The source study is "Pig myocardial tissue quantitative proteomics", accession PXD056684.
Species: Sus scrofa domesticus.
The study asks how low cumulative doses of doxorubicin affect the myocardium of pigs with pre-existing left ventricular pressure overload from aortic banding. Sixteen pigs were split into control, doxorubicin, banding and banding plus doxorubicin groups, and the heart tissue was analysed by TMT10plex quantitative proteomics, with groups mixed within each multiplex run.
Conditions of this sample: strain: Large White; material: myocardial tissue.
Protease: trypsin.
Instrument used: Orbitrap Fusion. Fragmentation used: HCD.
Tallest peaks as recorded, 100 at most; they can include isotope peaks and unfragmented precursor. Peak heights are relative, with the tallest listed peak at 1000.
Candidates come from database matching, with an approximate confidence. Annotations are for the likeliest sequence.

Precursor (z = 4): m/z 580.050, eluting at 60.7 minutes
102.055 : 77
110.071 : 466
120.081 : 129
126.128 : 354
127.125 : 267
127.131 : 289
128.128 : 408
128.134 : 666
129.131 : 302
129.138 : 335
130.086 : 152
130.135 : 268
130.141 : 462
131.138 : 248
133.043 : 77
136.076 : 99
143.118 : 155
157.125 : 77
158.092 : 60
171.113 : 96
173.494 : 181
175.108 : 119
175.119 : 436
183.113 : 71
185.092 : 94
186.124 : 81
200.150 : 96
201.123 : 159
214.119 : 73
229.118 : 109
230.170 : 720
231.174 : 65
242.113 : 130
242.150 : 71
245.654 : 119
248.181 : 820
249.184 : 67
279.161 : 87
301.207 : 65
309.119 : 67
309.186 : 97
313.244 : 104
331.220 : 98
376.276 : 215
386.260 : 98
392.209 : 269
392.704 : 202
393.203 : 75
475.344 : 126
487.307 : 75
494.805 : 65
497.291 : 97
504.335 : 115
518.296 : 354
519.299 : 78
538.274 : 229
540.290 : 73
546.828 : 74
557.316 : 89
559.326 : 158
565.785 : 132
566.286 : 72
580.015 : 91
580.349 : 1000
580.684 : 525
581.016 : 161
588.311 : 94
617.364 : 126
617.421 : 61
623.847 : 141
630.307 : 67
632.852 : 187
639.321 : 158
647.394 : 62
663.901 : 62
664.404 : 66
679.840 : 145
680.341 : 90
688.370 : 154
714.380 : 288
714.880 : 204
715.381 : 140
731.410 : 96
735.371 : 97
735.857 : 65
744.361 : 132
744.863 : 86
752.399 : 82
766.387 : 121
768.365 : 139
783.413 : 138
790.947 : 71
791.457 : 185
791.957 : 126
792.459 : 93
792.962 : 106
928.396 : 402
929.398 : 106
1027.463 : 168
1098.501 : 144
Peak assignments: 175.119 [y1 +R]; 331.220 [y2 +R]; 557.316 [y4 +PE]; 279.161 [y4++]; 783.413 [y6 +PE]; 392.209 [y6++]; 565.785 [y9++ +FAE]; 630.307 [y10++ +E]; 679.840 [y11++ +V]; 744.361 [y12++ +E]; 518.296 [b2 +C(cam)K(tmt)]; 617.364 [b3 +V]; 309.186 [b3++]; 731.410 [b4 +N]; 158.092 [y1-NH3]; 540.290 [y4-NH3]; 766.387 [y6-NH3]; 714.380 [b4-NH3]; 133.043 [a1]; 102.055 [immonium E]; 120.081 [immonium F]; 230.170 [whole tag]; 126.128 [tag reporter]; 127.125 [tag reporter]; 127.131 [tag reporter]; 128.128 [tag reporter]; 128.134 [tag reporter]; 129.131 [tag reporter]; 129.138 [tag reporter]; 130.135 [tag reporter]; 130.141 [tag reporter]; 131.138 [tag reporter]; 231.174 [whole tag isotope]; 519.299 [b2 isotope]; 566.286 [y9++ isotope]; 680.341 [y11++ isotope]; 715.381 [b4-NH3 isotope]; 744.863 [y12++ isotope]
Leading candidate: C(cam)K(tmt)VNVEVEFAEPEPERR 0.99
PTMs: carbamidomethylation on C1 and a TMT 6/10/11-plex tag on K2; Backbone bonds with an ion: 11 of 16; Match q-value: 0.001; Precursor neutral mass: 2316.171 Da; Order not fixed by the main ion series: C1-K2, F9-E11, P12-E13, P14-E15